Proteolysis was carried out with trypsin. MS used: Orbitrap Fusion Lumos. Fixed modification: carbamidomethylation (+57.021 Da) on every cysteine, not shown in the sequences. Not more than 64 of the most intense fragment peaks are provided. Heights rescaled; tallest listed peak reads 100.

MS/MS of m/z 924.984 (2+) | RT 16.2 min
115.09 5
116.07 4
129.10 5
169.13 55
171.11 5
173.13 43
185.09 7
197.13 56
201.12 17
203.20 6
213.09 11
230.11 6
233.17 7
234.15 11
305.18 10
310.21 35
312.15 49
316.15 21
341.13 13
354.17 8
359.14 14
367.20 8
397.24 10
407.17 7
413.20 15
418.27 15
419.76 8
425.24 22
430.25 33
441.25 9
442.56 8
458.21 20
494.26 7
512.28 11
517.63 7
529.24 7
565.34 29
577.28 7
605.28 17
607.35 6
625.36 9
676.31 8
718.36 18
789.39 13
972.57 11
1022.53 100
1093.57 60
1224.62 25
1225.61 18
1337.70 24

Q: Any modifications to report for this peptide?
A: No, none to report.

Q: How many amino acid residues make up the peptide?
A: Length: 17 residues.

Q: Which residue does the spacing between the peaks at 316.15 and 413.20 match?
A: Gap: 97.05 | Match: proline (P) | Residue mass: 97.05

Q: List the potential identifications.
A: SIDPVLMAPTCVFLASK 0.99

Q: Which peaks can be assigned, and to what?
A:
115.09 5 [n/a]
116.07 4 [n/a]
129.10 5 [y1-H2O]
169.13 55 [internal PV-CO]
171.11 5 [n/a]
173.13 43 [a2]
185.09 7 [internal DP-CO]
197.13 56 [internal PV]
201.12 17 [b2]
203.20 6 [n/a]
213.09 11 [internal DP]
230.11 6 [n/a]
233.17 7 [n/a]
234.15 11 [y2]
305.18 10 [y3]
310.21 35 [internal PVL]
312.15 49 [internal DPV]
316.15 21 [b3]
341.13 13 [internal PTC-H2O]
354.17 8 [n/a]
359.14 14 [internal PTC]
367.20 8 [n/a]
397.24 10 [n/a]
407.17 7 [internal CVF]
413.20 15 [b4]
418.27 15 [y4]
419.76 8 [n/a]
425.24 22 [internal IDPV]
430.25 33 [n/a]
441.25 9 [internal PVLM]
442.56 8 [n/a]
458.21 20 [internal PTCV]
494.26 7 [b5-H2O]
512.28 11 [b5]
517.63 7 [n/a]
529.24 7 [n/a]
565.34 29 [y5]
577.28 7 [n/a]
605.28 17 [internal PTCVF]
607.35 6 [b6-H2O]
625.36 9 [b6]
676.31 8 [n/a]
718.36 18 [internal PTCVFL]
789.39 13 [n/a]
972.57 11 [n/a]
1022.53 100 [y9]
1093.57 60 [y10]
1224.62 25 [y11]
1225.61 18 [n/a]
1337.70 24 [y12]

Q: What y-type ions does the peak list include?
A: y2, y3, y4, y5, y9, y10, y11 and y12.

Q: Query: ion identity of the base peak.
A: Assignment for m/z 1022.53: y9, i.e. the last 9 residues (PTCVFLASK), charge 1+.

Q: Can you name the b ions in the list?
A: b2, b3, b4, b5 and b6.

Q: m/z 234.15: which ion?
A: Peak m/z 234.15 -> y2: the last 2 residues (SK), charge 1+.